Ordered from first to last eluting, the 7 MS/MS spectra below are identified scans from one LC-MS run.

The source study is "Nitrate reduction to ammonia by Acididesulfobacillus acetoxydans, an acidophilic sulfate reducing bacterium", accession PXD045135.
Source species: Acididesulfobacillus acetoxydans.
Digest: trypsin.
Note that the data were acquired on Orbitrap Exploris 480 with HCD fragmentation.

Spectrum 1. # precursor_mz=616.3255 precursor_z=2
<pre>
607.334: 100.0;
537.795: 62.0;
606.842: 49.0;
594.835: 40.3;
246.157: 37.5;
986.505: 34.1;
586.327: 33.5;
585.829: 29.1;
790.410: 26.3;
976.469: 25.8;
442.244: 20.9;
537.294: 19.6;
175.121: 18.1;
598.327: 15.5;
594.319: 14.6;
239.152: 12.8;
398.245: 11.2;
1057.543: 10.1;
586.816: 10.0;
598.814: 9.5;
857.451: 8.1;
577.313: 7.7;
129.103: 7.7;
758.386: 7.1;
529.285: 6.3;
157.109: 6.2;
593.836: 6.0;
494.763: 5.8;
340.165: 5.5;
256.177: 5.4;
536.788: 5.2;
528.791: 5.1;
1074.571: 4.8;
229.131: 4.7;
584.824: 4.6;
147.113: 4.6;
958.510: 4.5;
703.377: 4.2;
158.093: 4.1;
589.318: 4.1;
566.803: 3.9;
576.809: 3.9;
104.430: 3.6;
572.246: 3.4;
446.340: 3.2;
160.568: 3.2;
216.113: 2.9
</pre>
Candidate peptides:
1. VRADSTGAVEAR | very high, 99%
PTMs: none | Calculated mass: 1230.6317 Da | Matched intensity: 47% | Bond coverage: 8 of 11 | Protein match: Chemotaxis protein CheA (DEACI_0275, A0A8S0VYF8) | Protein's organism: Acididesulfobacillus acetoxydans | Measured neutral mass: 1230.636 Da | Stretches of unproven order: A3-D4, T6-A8
Assignments:
y1-H2O: 157.109
y1-NH3: 158.093
y1: 175.121
y2-NH3: 229.131
b2-NH3: 239.152
y2: 246.157
b2: 256.177
b4: 442.244
b5: 529.285
y11++: 566.803
parent-H2O++: 607.334
y7: 703.377
b8: 758.386
y8: 790.410
b9: 857.451
y10: 976.469
b10: 986.505
b11: 1057.543

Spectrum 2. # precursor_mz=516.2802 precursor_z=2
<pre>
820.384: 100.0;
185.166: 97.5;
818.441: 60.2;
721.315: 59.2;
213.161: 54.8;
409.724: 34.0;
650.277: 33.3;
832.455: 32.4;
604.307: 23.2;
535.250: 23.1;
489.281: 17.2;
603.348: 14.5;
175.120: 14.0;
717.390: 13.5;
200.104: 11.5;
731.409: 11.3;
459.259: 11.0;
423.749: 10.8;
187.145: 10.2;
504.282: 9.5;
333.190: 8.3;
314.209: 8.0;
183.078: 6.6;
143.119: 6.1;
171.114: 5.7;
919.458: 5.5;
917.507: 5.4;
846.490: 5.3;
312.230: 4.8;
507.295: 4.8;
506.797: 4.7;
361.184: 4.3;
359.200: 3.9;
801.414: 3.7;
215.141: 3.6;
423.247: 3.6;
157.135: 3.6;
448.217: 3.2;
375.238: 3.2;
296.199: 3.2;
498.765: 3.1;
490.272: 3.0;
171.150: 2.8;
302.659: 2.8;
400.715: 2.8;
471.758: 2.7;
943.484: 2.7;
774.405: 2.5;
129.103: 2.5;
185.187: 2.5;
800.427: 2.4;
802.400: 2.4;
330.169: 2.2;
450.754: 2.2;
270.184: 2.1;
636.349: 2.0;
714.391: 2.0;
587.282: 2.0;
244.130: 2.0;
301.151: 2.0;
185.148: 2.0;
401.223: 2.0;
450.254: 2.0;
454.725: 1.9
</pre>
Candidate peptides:
1. AQTQVELSR | high, 90%
PTMs: none | Calculated mass: 1030.5407 Da | Matched intensity: 14% | Bond coverage: 6 of 8 | Protein match: Phosphate propanoyltransferase (DEACI_1946, A0A8S0WGY3) | Protein's organism: Acididesulfobacillus acetoxydans | Measured neutral mass: 1030.546 Da | Stretches of unproven order: A1-Q2, L7-S8
Assignments:
y1: 175.120
b2-NH3: 183.078
b2: 200.104
y4-NH3++: 244.130
b3: 301.151
y3: 375.238
y8-H2O++: 471.758
y4: 504.282
y5: 603.348
y6: 731.409
y7: 832.455
y8-NH3: 943.484
Likely also present: LVVADSDSAR [z=2] - b2 213.161, b3 312.230, y3 333.190, y4 448.217, y5 535.250, y6 650.277, y7 721.315, y8 820.384, y9 919.458

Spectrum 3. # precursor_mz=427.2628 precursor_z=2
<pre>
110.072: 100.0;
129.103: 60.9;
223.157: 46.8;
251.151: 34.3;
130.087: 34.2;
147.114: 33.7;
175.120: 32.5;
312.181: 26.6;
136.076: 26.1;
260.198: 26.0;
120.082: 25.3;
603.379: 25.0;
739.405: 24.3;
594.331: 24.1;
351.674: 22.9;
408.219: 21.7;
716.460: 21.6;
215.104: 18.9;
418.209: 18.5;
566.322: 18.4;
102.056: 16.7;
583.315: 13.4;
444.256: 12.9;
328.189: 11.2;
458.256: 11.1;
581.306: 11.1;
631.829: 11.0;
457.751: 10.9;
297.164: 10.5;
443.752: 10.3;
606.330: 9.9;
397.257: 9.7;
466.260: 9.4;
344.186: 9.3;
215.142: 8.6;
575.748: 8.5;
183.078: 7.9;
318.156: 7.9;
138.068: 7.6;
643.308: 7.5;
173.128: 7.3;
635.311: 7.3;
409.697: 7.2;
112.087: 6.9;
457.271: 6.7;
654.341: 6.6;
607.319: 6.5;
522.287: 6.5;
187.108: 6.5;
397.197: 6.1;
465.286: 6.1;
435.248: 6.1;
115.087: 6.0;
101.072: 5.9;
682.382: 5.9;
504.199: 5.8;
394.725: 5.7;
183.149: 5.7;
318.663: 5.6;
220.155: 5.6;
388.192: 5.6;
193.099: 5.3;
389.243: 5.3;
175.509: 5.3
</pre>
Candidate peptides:
1. HITLELK | high, 95%
PTMs: none | Calculated mass: 852.5069 Da | Matched intensity: 45% | Bond coverage: 5 of 6 | Protein match: HD/PDEase domain protein (DEACI_2357, A0A8S0X5I9) | Protein's organism: Acididesulfobacillus acetoxydans | Measured neutral mass: 852.511 Da | Stretches of unproven order: T3-L4
Assignments:
immonium E: 102.056
immonium H: 110.072
y1-H2O: 129.103
y1-NH3: 130.087
y1: 147.114
a2: 223.157
b2: 251.151
y2: 260.198
internal TLE: 344.186
y3: 389.243
internal ITLE: 457.271
b4: 465.286
b5: 594.331
y5: 603.379
y6: 716.460

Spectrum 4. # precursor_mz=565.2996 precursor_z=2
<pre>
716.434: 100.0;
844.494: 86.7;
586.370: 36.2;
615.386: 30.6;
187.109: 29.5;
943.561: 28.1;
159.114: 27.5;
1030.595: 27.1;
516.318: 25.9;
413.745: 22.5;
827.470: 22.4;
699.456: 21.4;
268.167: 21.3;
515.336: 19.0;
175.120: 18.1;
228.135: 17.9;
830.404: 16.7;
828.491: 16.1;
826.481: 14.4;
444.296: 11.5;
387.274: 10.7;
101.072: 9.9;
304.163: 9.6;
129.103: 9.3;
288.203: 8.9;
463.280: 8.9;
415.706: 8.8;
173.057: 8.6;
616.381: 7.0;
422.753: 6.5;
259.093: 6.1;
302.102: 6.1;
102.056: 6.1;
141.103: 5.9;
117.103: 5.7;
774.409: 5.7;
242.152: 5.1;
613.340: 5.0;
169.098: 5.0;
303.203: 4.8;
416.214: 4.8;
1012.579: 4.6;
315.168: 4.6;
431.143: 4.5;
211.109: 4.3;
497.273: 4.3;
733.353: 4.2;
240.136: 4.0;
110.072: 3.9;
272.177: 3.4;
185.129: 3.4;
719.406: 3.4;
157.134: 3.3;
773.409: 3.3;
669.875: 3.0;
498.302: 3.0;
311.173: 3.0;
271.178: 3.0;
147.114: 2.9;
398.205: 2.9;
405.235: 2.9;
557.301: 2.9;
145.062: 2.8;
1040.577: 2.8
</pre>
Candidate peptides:
1. GDEELAAGVIR | very high, 99%
PTMs: none | Calculated mass: 1128.5775 Da | Matched intensity: 24% | Bond coverage: 9 of 10 | Protein match: Na+/Pi-cotransporter protein (DEACI_1305, A0A8S0WF42) | Protein's organism: Acididesulfobacillus acetoxydans | Measured neutral mass: 1128.585 Da | Stretches of unproven order: G1-D2
Assignments:
immonium E: 102.056
a2: 145.062
b2: 173.057
y1: 175.120
internal AGV: 228.135
y2-NH3: 271.178
y2: 288.203
b3: 302.102
y3: 387.274
b4: 431.143
y4: 444.296
y5-NH3: 498.302
y5: 515.336
y6: 586.370
y7: 699.456
y8: 828.491
Likely also present: VSVQTVEVIR [z=2] - b2 187.109, y4 516.318, y5 615.386, y6 716.434, y7 844.494, y8 943.561, y9 1030.595

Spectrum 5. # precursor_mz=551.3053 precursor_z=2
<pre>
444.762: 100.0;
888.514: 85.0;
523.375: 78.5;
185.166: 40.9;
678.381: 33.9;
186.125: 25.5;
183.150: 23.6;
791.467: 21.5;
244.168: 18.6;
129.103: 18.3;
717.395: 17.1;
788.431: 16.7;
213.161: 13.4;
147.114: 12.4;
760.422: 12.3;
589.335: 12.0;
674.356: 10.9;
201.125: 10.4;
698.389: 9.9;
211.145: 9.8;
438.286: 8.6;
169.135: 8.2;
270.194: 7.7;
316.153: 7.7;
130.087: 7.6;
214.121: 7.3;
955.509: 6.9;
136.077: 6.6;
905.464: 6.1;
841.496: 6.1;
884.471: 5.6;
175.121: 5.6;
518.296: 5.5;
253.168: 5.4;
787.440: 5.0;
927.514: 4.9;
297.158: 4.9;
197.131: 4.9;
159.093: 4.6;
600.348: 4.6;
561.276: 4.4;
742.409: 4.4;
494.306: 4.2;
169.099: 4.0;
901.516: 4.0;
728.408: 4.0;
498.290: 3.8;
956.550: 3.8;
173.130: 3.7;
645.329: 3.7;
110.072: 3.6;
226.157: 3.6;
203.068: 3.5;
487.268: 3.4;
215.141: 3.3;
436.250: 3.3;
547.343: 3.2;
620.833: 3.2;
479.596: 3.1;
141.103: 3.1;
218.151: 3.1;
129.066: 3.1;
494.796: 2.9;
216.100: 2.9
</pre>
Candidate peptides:
1. NVTIIAMDPK | high, 90%
PTMs: none | Calculated mass: 1100.5900 Da | Matched intensity: 16% | Bond coverage: 6 of 9 | Protein match: Penicillin binding protein transpeptidase domain (DEACI_2550, A0A8S0X5R9) | Protein's organism: Acididesulfobacillus acetoxydans | Measured neutral mass: 1100.596 Da | Stretches of unproven order: N1-V2, A6-D8
Assignments:
y1-H2O: 129.103
y1-NH3: 130.087
y1: 147.114
a2: 186.125
b2: 214.121
y2-H2O: 226.157
y2: 244.168
b3-H2O: 297.158
y5: 561.276
y6: 674.356
y7: 787.440
b9: 955.509
Likely also present: SDLAQALTER [z=2] - y1 175.121, b2 203.068, b3 316.153, y4 518.296, y5 589.335, y6 717.395, y7 788.431, y8 901.516

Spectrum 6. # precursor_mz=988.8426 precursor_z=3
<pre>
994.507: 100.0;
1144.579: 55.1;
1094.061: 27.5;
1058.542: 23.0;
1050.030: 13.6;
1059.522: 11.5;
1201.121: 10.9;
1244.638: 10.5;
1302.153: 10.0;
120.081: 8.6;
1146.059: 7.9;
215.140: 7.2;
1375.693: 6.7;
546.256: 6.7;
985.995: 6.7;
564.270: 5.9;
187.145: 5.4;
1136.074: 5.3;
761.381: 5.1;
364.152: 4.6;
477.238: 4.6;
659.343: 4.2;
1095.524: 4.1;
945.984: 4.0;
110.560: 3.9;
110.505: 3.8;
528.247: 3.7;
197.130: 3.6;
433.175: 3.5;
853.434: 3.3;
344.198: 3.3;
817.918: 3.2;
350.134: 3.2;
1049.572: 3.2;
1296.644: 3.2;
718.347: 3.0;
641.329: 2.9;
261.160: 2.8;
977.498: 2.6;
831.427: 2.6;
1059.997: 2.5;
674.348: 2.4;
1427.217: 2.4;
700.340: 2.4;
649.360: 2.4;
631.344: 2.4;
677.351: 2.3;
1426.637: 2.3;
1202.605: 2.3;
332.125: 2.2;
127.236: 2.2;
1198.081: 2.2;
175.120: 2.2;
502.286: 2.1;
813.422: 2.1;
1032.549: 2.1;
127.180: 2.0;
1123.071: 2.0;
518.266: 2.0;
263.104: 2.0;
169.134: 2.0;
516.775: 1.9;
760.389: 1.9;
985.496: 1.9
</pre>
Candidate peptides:
1. LTFDSITAQPGQAISSPIFSGNTEGNRR | very high, 99%
PTMs: none | Calculated mass: 2963.4737 Da | Matched intensity: 82% | Bond coverage: 15 of 27 | Protein match: nitrate reductase (quinone) (DEACI_1355, A0A8S0WF62) | Protein's organism: Acididesulfobacillus acetoxydans | Measured neutral mass: 2963.506 Da | Stretches of unproven order: L1-T2, G11-Q12, P17-E24, G25-R27
Assignments:
immonium F: 120.081
y1: 175.120
a2: 187.145
b2-H2O: 197.130
b2: 215.140
internal IF: 261.160
internal FD: 263.104
internal FDS-H2O: 332.125
b3-H2O: 344.198
internal FDS: 350.134
internal TFD: 364.152
b4: 477.238
y4: 502.286
b5-H2O: 546.256
b5: 564.270
a6: 649.360
b6-H2O: 659.343
y12++: 674.348
b6: 677.351
b7-H2O: 760.389
y14++: 761.381
y15++: 817.918
b8-H2O: 831.427
y16++: 853.434
y18++: 945.984
b9: 977.498
y19-H2O++: 985.496
y19-NH3++: 985.995
y19++: 994.507
y20-NH3++: 1050.030
y20++: 1058.542
y21++: 1094.061
y22-NH3++: 1136.074
y22++: 1144.579
y23++: 1201.121
y24++: 1244.638
y25++: 1302.153
y26++: 1375.693

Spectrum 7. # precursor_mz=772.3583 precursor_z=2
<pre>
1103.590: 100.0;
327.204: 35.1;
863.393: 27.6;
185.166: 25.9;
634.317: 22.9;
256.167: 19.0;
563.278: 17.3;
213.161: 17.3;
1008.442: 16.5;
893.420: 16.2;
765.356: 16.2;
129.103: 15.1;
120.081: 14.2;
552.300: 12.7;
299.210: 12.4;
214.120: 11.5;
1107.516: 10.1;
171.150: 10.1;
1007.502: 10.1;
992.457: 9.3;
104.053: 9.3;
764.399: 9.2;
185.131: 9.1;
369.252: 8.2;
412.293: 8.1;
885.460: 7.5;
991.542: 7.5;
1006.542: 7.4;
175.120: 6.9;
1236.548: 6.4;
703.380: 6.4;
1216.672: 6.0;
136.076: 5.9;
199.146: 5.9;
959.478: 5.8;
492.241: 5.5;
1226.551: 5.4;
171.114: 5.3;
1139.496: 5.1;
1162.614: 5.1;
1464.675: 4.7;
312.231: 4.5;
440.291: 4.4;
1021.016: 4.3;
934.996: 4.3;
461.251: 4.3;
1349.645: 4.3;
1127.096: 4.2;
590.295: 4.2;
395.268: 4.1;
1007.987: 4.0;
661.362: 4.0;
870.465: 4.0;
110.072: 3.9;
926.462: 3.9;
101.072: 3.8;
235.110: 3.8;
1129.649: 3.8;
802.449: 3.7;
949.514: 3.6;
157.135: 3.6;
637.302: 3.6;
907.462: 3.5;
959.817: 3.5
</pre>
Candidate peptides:
1. LGFSFEPEGEEFR | high, 90%
PTMs: none | Calculated mass: 1542.6991 Da | Matched intensity: 12% | Bond coverage: 7 of 12 | Protein match: Phenylalanine--tRNA ligase beta subunit (pheT, A0A8S0WEA0) | Protein's organism: Acididesulfobacillus acetoxydans | Measured neutral mass: 1542.702 Da | Stretches of unproven order: L1-G2, P7-E8, G9-F12
Assignments:
immonium F: 120.081
b2: 171.114
y1: 175.120
y5: 637.302
y7: 863.393
y8: 992.457
y9: 1139.496
y10: 1226.551
Likely also present: IVVAYDKTGKPITTHDLEVDGAMAAWMR [z=4] - b2 213.161, b3 312.231, y3 492.241, y4 563.278, y5 634.317, b6 661.362, y6 765.356, y8 893.420, y9 1008.442, y10 1107.516, y12 1349.645, y13 1464.675